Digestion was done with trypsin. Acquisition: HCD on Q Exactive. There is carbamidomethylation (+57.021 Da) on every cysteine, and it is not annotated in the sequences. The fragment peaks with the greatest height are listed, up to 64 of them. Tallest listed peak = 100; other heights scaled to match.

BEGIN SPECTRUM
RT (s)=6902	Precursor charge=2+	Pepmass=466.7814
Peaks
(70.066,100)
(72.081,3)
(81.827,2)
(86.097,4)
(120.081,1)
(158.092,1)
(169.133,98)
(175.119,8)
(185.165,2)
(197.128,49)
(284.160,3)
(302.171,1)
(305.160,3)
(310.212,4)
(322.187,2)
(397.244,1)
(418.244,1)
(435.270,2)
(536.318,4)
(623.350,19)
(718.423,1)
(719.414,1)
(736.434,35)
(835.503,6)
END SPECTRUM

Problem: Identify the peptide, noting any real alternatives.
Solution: {"PVLSTLFR": "99%"}

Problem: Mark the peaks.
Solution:
- 175.12: y1 +R
- 322.19: y2 +F
- 435.27: y3 +L
- 536.32: y4 +T
- 623.35: y5 +S
- 736.43: y6 +L
- 835.50: y7 +V
- 197.13: b2 +PV
- 310.21: b3 +L
- 397.24: b4 +S
- 158.09: y1-NH3
- 305.16: y2-NH3
- 418.24: y3-NH3
- 718.42: y6-H2O
- 719.41: y6-NH3
- 169.13: a2
- 284.16: int LST-H2O
- 302.17: int LST
- 70.07: imm(P)
- 72.08: imm(V)
- 86.10: imm(L/I)
- 120.08: imm(F)